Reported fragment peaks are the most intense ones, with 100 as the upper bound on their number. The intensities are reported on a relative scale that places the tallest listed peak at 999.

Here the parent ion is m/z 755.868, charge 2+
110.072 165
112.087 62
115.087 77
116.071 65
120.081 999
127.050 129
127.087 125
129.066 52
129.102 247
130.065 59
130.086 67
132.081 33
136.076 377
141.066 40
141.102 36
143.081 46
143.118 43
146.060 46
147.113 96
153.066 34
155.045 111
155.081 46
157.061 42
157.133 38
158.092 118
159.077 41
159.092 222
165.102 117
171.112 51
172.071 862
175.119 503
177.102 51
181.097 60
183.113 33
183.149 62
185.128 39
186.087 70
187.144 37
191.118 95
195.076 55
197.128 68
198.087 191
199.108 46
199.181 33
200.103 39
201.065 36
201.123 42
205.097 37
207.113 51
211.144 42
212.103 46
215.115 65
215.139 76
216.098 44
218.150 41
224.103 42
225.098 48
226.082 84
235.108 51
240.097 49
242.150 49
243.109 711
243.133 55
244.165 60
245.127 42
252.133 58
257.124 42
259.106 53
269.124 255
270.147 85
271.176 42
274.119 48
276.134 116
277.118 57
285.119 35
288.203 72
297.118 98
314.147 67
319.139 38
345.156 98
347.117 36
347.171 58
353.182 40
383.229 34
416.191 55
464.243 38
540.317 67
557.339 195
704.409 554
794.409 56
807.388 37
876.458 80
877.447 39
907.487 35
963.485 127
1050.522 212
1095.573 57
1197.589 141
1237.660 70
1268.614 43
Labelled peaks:
ion	m/z
y(1) +R	175.119
y(2) +I	288.203
y(5) +PTA	557.339
y(6) +F	704.409
y(8) +GD	876.458
y(9) +S	963.485
y(10) +S	1050.522
y(11) +F	1197.589
b(2) +GN	172.071
b(3) +A	243.109
b(4) +A	314.147
y(1)-NH3	158.092
y(2)-NH3	271.176
y(5)-NH3	540.317
b(2)-NH3	155.045
b(3)-H2O	225.098
b(3)-NH3	226.082
b(4)-NH3	297.118
a(3)	215.115
internal-AA-CO	115.087
internal-AA	143.081
internal-AI-CO	157.133
internal-PT-CO	171.112
internal-PT-H2O	181.097
internal-AI	185.128
internal-NA	186.087
internal-PT	199.108
internal-FS-CO	207.113
internal-FS	235.108
internal-FP	245.127
internal-PTA-H2O	252.133
internal-NAA	257.124
internal-PTA	270.147
internal-SSGD	347.117
internal-PTAI	383.229
imm(R-NH3)	112.087
imm(F)	120.081
Candidate: GNAAFSSGDFPTAIR (prob. 99%)
PTMs: none
Calculated monoisotopic mass: 1509.7212 Da
Explained intensity: 57%
Cleavages seen: 10 of 14
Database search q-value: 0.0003
Stretches of unproven order: G1-N2, G8-D9, P11-A13

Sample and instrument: Proteins were proteolysed with trypsin. Method used for fragmentation: HCD.